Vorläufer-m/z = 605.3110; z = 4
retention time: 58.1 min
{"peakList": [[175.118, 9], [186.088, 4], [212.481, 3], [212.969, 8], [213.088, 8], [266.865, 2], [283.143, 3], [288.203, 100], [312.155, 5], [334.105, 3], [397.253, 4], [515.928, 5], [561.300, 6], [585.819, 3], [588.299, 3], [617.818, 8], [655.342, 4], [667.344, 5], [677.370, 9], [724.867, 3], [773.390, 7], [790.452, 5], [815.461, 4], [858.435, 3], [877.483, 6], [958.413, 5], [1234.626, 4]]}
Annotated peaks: 186.088 b3+ | 397.253 y3+ | 515.928 y13+++ | 585.819 y10-CH4SO++ | 617.818 y10++ | 655.342 b7+ | 667.344 y11++ | 724.867 y12++ | 773.390 y13++ | 1234.626 y10+
Likeliest peptide: GGAEVQIFAPDVPQ[Deamidated]M[Oxidation]HVIDHIK
Confidence: 0.75
Lower-ranked matches: GGAEVQIFAPDVPQ[Deamidated]MH[Oxidation]VIDHIK 0.05
Same sequence; the site is what is uncertain.
Observed mass: 2417.215 Da

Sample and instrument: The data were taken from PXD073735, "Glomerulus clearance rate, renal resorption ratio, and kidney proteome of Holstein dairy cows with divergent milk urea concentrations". The sample was prepared from Bos taurus. Sample details: strain: German Holstein; material: kidney cortex and medulla; medium: total mixed ration, 15% crude protein. Cleaved with trypsin. MS/MS acquired on Q Exactive HF.